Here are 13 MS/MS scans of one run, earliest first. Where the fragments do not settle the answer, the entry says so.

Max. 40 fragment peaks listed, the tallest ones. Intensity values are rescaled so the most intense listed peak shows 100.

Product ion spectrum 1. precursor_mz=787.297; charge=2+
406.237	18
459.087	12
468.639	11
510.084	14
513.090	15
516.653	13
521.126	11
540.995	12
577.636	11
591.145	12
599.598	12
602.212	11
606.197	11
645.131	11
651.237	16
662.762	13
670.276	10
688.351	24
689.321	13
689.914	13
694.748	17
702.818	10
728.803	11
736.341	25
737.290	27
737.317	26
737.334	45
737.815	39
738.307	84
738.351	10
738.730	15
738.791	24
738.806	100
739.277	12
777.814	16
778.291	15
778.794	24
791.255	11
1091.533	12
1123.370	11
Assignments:
1123.37	b9-H2O
651.24	b11-H3PO4^2
738.31	precursor-H3PO4^2
778.29	precursor-H2O^2
778.79	precursor-NH3^2
Match: S(+79.97)QNHSRS(+79.97)PSEER 20% / S(+79.97)QNHSRSPS(+79.97)EER 10% / SQNHSRS(+79.97)PS(+79.97)EER 10% / SQNHS(+79.97)RS(+79.97)PSEER 10%
Too few site-determining ions to place the modification firmly.

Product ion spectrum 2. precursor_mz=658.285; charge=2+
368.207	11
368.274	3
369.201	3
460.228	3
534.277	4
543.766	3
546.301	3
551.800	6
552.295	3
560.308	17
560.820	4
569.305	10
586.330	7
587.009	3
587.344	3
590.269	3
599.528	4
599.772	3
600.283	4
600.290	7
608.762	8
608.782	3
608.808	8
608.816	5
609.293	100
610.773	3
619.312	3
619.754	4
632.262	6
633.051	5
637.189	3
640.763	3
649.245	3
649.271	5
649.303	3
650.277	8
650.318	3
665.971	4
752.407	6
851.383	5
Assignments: nothing assigned
Match: not identified

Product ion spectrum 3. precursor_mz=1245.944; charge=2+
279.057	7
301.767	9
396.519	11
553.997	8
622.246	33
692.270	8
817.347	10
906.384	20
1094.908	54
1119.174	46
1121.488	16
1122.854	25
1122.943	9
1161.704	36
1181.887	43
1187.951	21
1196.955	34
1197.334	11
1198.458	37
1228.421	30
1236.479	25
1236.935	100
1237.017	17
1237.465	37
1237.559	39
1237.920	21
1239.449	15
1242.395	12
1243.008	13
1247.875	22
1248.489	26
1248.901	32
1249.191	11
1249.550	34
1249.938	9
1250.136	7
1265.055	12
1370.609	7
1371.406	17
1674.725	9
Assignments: nothing assigned
Match: no peptide assigned

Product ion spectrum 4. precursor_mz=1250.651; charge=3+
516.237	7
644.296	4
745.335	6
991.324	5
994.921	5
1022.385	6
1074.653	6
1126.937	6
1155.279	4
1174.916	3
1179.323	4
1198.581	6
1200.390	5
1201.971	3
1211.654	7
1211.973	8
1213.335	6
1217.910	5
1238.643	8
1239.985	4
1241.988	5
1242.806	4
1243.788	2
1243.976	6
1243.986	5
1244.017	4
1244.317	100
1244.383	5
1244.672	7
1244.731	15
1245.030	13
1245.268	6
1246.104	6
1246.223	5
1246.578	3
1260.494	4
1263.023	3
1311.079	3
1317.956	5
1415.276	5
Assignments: nothing assigned
Match: not identified

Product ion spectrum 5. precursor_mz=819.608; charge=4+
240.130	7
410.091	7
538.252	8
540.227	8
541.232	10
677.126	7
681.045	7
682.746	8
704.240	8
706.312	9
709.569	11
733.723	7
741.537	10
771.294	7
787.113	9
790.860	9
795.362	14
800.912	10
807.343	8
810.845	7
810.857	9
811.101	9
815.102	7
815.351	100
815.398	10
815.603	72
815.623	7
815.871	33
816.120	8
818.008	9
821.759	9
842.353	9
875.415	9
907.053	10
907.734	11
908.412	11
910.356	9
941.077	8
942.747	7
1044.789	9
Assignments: nothing assigned
Match: unassigned

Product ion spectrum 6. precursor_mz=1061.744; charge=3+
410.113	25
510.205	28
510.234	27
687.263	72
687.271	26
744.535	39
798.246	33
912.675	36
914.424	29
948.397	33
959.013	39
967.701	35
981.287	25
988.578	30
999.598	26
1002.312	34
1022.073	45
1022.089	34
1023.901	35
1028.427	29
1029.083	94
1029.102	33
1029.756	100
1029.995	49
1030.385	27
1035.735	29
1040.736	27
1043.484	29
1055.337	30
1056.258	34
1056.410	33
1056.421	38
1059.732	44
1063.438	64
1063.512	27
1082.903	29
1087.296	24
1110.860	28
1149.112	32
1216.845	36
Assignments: nothing assigned
Match: unknown

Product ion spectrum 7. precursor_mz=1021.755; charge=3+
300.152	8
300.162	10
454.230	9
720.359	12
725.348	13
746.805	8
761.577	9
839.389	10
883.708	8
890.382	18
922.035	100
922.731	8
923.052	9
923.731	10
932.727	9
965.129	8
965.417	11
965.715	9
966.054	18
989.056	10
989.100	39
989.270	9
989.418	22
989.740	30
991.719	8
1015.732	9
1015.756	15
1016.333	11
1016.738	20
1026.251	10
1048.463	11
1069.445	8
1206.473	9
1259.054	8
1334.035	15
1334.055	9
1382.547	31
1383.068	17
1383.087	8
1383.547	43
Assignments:
1334.04	y25^2
1382.55	y26^2
922.04	y26^3
300.15	b3
454.23	b5
725.35	b8
989.10	precursor-H3PO4^3
1015.76	precursor-H2O^3
Match: VAEPGAEATSSTGEES(+79.97)GS(+79.97)EHPPAVPMHNK 10% / VAEPGAEATS(+79.97)STGEESGS(+79.97)EHPPAVPMHNK 10% / VAEPGAEATSS(+79.97)TGEESGS(+79.97)EHPPAVPMHNK 10% / VAEPGAEATS(+79.97)STGEES(+79.97)GSEHPPAVPMHNK 5%
Too few site-determining ions to place the modification firmly.

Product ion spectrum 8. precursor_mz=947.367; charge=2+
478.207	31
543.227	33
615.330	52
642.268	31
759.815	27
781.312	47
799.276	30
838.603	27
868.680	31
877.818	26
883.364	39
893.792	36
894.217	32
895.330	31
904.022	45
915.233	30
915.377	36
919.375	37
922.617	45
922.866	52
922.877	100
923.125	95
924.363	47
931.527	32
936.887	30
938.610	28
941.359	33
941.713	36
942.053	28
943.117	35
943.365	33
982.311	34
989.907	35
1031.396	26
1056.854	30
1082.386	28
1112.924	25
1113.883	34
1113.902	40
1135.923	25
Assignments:
941.36	y8
781.31	b6
Match: EKNKNS(+79.97)DGGS(+79.97)DPETQK 20% / EKNKNS(+79.97)DGGSDPET(+79.97)QK 10%
Too few site-determining ions to place the modification firmly.

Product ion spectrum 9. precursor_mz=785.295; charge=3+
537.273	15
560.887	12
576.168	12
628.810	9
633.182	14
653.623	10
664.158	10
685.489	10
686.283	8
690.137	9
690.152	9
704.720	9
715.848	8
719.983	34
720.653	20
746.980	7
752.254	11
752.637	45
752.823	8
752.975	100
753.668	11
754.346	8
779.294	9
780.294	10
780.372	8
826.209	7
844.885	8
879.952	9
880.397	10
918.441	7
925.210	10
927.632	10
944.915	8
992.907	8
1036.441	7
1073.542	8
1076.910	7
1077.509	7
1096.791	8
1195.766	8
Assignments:
1073.54	y9
537.27	y9^2
715.85	y12^2
780.37	y13^2
844.89	y14^2
992.91	y16^2
1036.44	y17^2
826.21	b7-H3PO4
752.64	precursor-H3PO4^3
779.29	precursor-H2O^3
752.98	precursor-H3PO4^3 13C
Match: S(+79.97)DSES(+79.97)EEEDLPVGEEVC(+57.02)KR 40% / S(+79.97)DS(+79.97)ESEEEDLPVGEEVC(+57.02)KR 30% / SDS(+79.97)ES(+79.97)EEEDLPVGEEVC(+57.02)KR 15%
Too few site-determining ions to place the modification firmly.
From protein: Insulin receptor substrate 4 (IRS4, O14654)

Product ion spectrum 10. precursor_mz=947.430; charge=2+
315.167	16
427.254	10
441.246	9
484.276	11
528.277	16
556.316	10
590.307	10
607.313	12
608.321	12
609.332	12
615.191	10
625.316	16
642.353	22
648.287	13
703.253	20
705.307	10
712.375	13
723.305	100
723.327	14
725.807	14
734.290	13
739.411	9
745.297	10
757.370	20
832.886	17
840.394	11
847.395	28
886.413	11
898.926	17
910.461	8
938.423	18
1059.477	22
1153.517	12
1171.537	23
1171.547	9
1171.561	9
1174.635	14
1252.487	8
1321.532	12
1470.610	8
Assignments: nothing assigned
Match: unidentified

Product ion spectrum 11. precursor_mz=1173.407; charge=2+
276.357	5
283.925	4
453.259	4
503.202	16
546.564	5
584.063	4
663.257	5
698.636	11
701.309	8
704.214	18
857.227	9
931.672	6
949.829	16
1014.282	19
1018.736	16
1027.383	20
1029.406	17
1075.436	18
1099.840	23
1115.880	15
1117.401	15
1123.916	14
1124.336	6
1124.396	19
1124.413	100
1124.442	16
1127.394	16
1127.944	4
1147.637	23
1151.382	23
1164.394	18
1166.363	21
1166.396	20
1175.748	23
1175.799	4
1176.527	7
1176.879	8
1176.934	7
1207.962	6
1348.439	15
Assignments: nothing assigned
Match: unassigned

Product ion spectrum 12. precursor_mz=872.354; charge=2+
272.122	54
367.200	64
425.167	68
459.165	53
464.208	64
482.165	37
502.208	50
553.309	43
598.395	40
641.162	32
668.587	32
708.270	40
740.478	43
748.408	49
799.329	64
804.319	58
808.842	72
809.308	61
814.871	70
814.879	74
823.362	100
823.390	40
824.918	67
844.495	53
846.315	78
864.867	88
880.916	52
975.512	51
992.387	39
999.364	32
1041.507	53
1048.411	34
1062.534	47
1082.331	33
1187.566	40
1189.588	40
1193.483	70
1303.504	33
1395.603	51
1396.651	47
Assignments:
975.51	y8
1187.57	y10
799.33	y13-H2O^2
459.17	b5-H3PO4
1303.50	b12-H3PO4
823.36	precursor-H3PO4^2
Match: GAC(+57.02)S(+79.97)TPDMPQFEPVK 30% / GAC(+57.02)ST(+79.97)PDMPQFEPVK 25%
Too few site-determining ions to place the modification firmly.

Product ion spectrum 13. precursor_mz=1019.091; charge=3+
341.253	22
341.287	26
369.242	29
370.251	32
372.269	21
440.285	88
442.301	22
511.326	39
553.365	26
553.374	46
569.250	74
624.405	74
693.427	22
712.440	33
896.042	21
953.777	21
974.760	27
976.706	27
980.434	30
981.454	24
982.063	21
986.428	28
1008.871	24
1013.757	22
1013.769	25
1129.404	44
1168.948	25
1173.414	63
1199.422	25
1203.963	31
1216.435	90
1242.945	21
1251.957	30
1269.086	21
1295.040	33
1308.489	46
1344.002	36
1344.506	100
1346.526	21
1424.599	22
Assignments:
1346.53	y10
1129.40	y18^2
1216.44	y20^2
1251.96	y21^2
1308.49	y22^2
1344.00	y23^2
369.24	b4
440.29	b5
553.37	b6
624.41	b7
1242.95	y21-H2O^2
1295.04	y23-H3PO4^2
693.43	b8-H2O
341.25	a4
986.43	precursor-H3PO4^3
1344.51	y23^2 13C
Match: LAALALASSENSSST(+79.97)PEEC(+57.02)EEMS(+79.97)EKPK 10% / LAALALASSENSSS(+79.97)T(+79.97)PEEC(+57.02)EEMSEKPK 10% / LAALALASSENSSS(+79.97)TPEEC(+57.02)EEMS(+79.97)EKPK 5% / LAALALASSENSS(+79.97)ST(+79.97)PEEC(+57.02)EEMSEKPK 5%
Too few site-determining ions to place the modification firmly.

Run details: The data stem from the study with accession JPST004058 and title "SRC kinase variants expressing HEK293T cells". In terms of species, the sample is from Homo sapiens. Recorded for this sample: strain: HEK293T; material: cell lysate; extract: TiO2 phosphopeptide enrichment; genotype: GFP only (control). Proteins were proteolysed with trypsin.